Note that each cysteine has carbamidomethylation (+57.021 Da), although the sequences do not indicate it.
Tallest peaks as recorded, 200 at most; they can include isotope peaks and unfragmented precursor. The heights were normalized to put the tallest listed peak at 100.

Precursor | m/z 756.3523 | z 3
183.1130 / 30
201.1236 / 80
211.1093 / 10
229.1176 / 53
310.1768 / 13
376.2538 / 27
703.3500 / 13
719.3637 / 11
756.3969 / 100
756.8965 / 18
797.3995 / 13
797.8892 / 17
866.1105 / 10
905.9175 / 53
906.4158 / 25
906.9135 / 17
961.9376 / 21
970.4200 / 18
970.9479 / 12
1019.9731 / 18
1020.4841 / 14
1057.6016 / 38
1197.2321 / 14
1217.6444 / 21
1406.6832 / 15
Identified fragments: 376.2538 [y3 +TKK]; 719.3637 [y6 +NND]; 1057.6016 [y9 +PLK]; 1217.6444 [y10 +C]; 703.3500 [y12^2 +GM]; 797.3995 [y14^2 +ST]; 905.9175 [y16^2 +GC]; 970.4200 [y17^2 +E]; 1019.9731 [y18^2 +V]; 229.1176 [b2 +EV]; 961.9376 [y17-NH3^2]; 211.1093 [b2-H2O]; 310.1768 [b3-H2O]; 201.1236 [a2]; 906.4158 [y16^2 iso1]; 906.9135 [y16^2 iso2]
Candidates:
* EVVEGCSTGMCPLKNNDTKK, probability 90%
Molecular formula: C91H155N27O34S3
Calculated mass: 2266.0392 Da
Bond coverage: 9 of 19
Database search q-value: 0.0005

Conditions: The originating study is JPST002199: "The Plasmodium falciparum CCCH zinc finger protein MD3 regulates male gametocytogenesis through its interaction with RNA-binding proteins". Sample conditions: organism: Plasmodium falciparum. The enzyme used for digestion was trypsin. Fragmentation = HCD.